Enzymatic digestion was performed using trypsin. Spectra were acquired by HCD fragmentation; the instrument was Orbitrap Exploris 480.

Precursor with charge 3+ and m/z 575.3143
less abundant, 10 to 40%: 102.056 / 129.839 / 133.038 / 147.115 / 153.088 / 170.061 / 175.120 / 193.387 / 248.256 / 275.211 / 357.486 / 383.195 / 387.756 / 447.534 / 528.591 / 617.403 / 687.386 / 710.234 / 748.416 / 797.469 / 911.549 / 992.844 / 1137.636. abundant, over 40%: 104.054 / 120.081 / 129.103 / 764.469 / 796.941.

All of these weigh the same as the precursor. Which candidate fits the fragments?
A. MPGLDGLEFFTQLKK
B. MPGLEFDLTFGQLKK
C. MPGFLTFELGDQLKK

A. Tally of matched b and y ions: 7 for A, 4 for B and 4 for C.

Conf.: 99%
Peak identities: 102.056 [immonium E]; 104.054 [immonium M]; 120.081 [immonium F]; 129.103 [y1-H2O]; 147.115 [y1]; 275.211 [y2]; 383.195 [internal PGLD]; 617.403 [y5]; 748.416 [y13++]; 764.469 [y6]; 796.941 [y14++]; 911.549 [y7]